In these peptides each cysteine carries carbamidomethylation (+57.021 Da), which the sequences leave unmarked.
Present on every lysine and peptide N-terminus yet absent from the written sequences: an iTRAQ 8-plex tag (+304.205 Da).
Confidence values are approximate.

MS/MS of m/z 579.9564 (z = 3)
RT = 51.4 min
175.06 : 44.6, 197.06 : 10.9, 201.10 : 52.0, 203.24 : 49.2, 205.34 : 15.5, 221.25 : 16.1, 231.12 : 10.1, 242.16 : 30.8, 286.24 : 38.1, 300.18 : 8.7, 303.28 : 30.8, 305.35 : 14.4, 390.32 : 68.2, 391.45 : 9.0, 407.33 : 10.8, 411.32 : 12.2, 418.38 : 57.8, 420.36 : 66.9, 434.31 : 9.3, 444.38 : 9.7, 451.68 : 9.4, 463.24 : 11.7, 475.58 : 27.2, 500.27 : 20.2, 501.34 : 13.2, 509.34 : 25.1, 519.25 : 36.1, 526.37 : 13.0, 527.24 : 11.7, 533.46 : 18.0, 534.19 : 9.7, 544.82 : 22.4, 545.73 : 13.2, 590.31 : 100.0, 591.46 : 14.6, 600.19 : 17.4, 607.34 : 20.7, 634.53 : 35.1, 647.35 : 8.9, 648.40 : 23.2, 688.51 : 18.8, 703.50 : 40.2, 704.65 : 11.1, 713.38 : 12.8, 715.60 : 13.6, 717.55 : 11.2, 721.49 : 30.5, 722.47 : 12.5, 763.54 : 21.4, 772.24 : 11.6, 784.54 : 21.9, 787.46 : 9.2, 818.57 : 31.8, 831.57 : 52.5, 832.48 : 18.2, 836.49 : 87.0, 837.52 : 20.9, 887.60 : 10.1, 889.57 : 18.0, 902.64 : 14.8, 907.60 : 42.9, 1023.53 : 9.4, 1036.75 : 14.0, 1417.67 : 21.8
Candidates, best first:
1. LGDLQADSDESQR (confidence 99%)
Molecular formula: C63[13C]7H116N21[15N]O29
Calculated mass: 1736.8484 Da
Mass error: -0.6 ppm
Fragment ions:
y1: 175.06
y2: 303.28
y3: 390.32
y3 iso1: 391.45
b1: 418.38
b2: 475.58
b7(2+) or y9-18(2+): 509.34
y4: 519.25
b3: 590.31
b3 iso1: 591.46
y5: 634.53
b4: 703.50
b4 iso1: 704.65
y6: 721.49
y6 iso1: 722.47
b5: 831.57
b5 iso1: 832.48
y7: 836.49
y7 iso1: 837.52
b6: 902.64
y8: 907.60
b11-18: 1417.67

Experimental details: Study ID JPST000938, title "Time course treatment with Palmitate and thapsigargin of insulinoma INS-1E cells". Organism of origin: Rattus rattus. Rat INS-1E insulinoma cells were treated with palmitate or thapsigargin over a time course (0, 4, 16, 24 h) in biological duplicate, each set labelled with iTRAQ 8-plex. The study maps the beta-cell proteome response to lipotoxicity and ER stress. Experimental condition: material: INS-1E insulinoma cells; strain: INS-1E. The enzyme used for digestion was trypsin. The measurements used LTQ Orbitrap Velos as the mass spectrometer and CID for fragmentation. Low-resolution MS/MS; allow 0.5 m/z on fragment masses.